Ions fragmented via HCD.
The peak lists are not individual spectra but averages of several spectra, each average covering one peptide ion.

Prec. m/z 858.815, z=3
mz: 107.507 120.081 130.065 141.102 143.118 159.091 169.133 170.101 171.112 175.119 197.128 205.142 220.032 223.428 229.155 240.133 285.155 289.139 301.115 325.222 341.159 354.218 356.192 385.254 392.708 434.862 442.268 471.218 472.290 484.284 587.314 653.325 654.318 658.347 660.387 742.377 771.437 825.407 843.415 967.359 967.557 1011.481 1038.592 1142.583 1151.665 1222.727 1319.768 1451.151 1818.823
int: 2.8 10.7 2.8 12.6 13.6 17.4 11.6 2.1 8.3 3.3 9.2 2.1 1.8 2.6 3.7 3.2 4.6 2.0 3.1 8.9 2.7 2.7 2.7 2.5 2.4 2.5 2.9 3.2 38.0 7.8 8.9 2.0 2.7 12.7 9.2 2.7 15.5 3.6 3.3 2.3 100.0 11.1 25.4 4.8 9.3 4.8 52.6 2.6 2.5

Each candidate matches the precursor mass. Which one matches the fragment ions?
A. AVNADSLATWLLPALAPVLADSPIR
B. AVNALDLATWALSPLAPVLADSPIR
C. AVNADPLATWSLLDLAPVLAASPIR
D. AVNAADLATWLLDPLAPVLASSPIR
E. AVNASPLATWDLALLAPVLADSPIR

A
The b and y ions that match come to 19 for A, 13 for B, 8 for C, 6 for D and 13 for E.

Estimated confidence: near certain, 99%
Annotated peaks: a2 (143.118), Imm-W (159.091), PV-CO internal (169.133), b2 (171.112), y1 (175.119), PV internal (197.128), b3 (285.155), NAD internal (301.115), b4 (356.192), y3 (385.254), b5 (471.218), y4 (472.290), y9++ (484.284), y5 (587.314), b7-H2O (653.325), y6 (658.347), y13++ (660.387), b8 (742.377), y7 (771.437), b9-H2O (825.407), b9 (843.415), y9 (967.557), b10-H2O (1011.481), y10 (1038.592), b11 (1142.583), y11 (1151.665), y13 (1319.768)